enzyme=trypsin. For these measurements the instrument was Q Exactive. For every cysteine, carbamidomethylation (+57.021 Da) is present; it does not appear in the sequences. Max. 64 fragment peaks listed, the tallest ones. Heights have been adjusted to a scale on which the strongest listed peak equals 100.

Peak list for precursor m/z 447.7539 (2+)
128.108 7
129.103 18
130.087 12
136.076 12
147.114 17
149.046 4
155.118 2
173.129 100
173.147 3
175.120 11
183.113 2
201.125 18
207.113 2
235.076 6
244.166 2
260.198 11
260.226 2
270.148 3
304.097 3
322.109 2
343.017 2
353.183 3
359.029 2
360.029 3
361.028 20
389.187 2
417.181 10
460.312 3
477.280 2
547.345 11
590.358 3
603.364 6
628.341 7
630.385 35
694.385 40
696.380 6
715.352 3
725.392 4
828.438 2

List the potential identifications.
TVM(ox)SSIIK, confident

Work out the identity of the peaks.
129.103 y1-H2O; 130.087 y1-NH3; 147.114 y1; 173.129 a2; 183.113 b2-H2O; 201.125 b2; 235.076 internal M(ox)S; 260.198 y2; 304.097 internal M(ox)SS-H2O; 322.109 internal M(ox)SS; 417.181 b4-H2O; 460.312 y4; 547.345 y5; 630.385 y6-CH4SO; 694.385 y6

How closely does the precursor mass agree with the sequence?
With a calculated m/z of 447.7519, the error comes to +4.5 ppm.